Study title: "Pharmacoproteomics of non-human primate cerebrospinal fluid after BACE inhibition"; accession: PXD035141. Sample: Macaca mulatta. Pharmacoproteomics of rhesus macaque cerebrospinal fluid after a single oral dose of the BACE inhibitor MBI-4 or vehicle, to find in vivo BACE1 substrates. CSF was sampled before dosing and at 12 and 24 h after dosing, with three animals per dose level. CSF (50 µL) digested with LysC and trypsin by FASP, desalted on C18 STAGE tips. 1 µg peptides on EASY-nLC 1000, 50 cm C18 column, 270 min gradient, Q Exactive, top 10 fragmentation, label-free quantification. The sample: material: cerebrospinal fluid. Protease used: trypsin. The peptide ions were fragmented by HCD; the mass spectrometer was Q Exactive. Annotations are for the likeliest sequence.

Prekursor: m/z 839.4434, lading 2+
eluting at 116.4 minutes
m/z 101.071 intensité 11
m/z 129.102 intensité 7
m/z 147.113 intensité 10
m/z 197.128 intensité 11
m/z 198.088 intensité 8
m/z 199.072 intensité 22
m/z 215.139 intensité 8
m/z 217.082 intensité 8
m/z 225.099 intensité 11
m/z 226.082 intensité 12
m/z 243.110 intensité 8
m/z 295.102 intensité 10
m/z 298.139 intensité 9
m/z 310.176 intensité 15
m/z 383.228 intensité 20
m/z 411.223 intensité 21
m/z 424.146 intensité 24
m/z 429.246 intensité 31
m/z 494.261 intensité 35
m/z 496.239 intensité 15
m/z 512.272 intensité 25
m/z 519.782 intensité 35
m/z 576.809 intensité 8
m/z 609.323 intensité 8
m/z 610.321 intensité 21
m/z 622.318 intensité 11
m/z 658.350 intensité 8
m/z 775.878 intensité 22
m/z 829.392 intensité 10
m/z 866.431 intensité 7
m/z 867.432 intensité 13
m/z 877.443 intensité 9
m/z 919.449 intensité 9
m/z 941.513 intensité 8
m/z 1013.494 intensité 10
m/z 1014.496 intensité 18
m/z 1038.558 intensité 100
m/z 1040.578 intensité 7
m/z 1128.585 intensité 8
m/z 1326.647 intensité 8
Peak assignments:
mz,ion
147.113,y1
429.246,y4
658.350,y7
941.513,y10
1038.558,y11
519.782,y11^2+
199.072,b2
298.139,b3
411.223,b4
512.272,b5
129.102,y1-H2O
494.261,b5-H2O
622.318,b6-H2O
383.228,a4
197.128,internal-LT-H2O
215.139,internal-LT
101.071,Q immonium
Sequences that fit:
* (-17.03)-QSVLTQPPSVSAAPGQK (0.99)
Chemical formula: C73H120N20O25 | Theoretical neutral mass: 1676.8733 Da | Intensity explained: 58% | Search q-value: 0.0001 | From protein: Immunglobulin light chain variable region (A0A0H4LJI9) | Taxon: Macaca mulatta | Observed mass: 1676.872 Da | Order not shown by the fragments: Q1-S2, P8-V10, S11-A13, P14-Q16